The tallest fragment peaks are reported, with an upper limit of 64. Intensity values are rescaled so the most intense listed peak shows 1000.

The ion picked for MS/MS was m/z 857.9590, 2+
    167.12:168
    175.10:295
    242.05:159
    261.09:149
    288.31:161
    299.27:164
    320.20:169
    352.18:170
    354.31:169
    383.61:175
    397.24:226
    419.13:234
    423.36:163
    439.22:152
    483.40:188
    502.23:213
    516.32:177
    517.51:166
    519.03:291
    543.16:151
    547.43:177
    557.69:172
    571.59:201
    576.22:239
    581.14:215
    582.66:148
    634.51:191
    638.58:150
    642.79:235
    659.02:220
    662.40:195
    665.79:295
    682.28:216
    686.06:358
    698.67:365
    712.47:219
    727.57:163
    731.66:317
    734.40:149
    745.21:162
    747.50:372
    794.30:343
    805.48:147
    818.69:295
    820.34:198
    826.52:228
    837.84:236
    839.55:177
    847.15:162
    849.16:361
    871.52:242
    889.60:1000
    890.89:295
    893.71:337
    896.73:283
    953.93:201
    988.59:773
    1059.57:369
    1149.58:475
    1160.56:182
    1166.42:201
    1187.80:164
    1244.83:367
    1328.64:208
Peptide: IQGATGQAVAAIDSISGR - confident, 99%
Modifications: none
Backbone bonds with an ion: 11 of 17
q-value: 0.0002
Measured neutral mass: 1713.903 Da
Residues whose order the peaks leave open: I1-Q2, A4-T5, D13-G17
Annotated peaks:
    167.12:168 n/a
    175.10:295 y1+
    242.05:159 b2+
    261.09:149 n/a
    288.31:161 n/a
    299.27:164 b3+
    320.20:169 n/a
    352.18:170 b4-H2O+
    354.31:169 n/a
    383.61:175 n/a
    397.24:226 n/a
    419.13:234 n/a
    423.36:163 n/a
    439.22:152 n/a
    483.40:188 n/a
    502.23:213 n/a
    516.32:177 n/a
    517.51:166 n/a
    519.03:291 n/a
    543.16:151 n/a
    547.43:177 n/a
    557.69:172 n/a
    571.59:201 n/a
    576.22:239 n/a
    581.14:215 n/a
    582.66:148 n/a
    634.51:191 y6+
    638.58:150 n/a
    642.79:235 n/a
    659.02:220 n/a
    662.40:195 n/a
    665.79:295 n/a
    682.28:216 n/a
    686.06:358 n/a
    698.67:365 n/a
    712.47:219 n/a
    727.57:163 b8+
    731.66:317 n/a
    734.40:149 n/a
    745.21:162 n/a
    747.50:372 y7+
    794.30:343 n/a
    805.48:147 n/a
    818.69:295 y8+
    820.34:198 n/a
    826.52:228 b9+
    837.84:236 n/a
    839.55:177 n/a
    847.15:162 n/a
    849.16:361 precursor-H2O++
    871.52:242 y9-H2O+
    889.60:1000 y9+
    890.89:295 n/a
    893.71:337 n/a
    896.73:283 n/a
    953.93:201 n/a
    988.59:773 y10+
    1059.57:369 y11+
    1149.58:475 n/a
    1160.56:182 n/a
    1166.42:201 n/a
    1187.80:164 y12+
    1244.83:367 y13+
    1328.64:208 n/a

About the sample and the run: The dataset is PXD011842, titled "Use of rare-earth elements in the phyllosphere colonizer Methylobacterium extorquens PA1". Origin (species): Methylorubrum extorquens PA1. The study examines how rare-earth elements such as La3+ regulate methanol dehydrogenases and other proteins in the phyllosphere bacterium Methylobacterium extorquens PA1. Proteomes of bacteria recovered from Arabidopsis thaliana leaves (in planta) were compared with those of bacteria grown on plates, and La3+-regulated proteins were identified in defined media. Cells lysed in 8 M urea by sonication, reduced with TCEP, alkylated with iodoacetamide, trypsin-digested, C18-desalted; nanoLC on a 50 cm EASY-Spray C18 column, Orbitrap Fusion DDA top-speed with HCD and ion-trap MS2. The sample: strain: PA1; material: bacterial cells. Cleaved with trypsin. Spectra from Orbitrap Fusion, fragmentation method HCD. Fragment m/z values are accurate only to about 0.5.